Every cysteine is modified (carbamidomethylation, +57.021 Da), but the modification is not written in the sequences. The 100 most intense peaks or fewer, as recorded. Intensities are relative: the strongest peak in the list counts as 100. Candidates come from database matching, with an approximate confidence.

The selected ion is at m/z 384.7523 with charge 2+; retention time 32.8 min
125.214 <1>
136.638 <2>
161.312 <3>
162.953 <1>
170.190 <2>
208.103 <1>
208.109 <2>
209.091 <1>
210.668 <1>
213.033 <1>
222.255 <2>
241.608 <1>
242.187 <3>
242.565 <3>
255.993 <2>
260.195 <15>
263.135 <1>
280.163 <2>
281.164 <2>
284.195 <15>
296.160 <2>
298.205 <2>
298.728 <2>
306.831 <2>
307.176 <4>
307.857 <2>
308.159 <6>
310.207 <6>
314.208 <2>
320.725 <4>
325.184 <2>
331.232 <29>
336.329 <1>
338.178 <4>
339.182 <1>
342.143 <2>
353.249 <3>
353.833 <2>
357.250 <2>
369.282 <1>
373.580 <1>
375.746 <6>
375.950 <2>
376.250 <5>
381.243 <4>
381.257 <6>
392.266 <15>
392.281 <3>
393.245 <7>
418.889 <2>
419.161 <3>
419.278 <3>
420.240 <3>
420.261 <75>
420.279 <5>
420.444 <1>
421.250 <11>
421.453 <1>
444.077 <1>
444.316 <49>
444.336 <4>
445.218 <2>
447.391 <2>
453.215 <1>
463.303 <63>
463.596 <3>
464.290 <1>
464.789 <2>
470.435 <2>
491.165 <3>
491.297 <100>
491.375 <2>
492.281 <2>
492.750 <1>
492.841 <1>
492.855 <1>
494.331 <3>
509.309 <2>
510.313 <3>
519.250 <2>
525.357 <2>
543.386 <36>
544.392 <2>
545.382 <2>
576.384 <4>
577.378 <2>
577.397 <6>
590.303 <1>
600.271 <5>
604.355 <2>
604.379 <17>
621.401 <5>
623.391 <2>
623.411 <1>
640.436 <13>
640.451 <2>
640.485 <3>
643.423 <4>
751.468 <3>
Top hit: QPVLAIK
Match probability: 0.99
Also possible: none in contention
Chemical formula: C36H65N9O9; Monoisotopic mass: 767.4905 Da; Mass error: -0.6 ppm; Intensity explained: 62%; Backbone bonds with an ion: 5 of 6; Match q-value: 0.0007; Stretches of unproven order: I6-K7
Assignments: 260.195 (y2), 331.232 (y3), 444.316 (y4), 543.386 (y5), 640.436 (y6), 320.725 (y6(2+)), 325.184 (b3), 509.309 (b5), 242.187 (y2-H2O), 314.208 (y3-NH3), 623.411 (y6-NH3), 208.109 (b2-H2O), 209.091 (b2-NH3), 307.176 (b3-H2O), 308.159 (b3-NH3), 420.261 (b4-H2O), 421.250 (b4-NH3), 491.297 (b5-H2O), 492.281 (b5-NH3), 604.379 (b6-H2O), 375.746 (precursor-H2O(2+)), 284.195 (int. VLA), 494.331 (int. PVLAI), 376.250 (precursor-H2O(2+) 13C), 544.392 (y5 13C)

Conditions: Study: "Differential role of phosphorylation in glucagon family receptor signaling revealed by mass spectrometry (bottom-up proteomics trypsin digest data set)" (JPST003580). Sample: Homo sapiens. The sample: strain: FreeStyle 293-F; material: cells; treatment: biotinylated GCGR agonist; dose: 1 µM; time: 10 min. Protease: trypsin.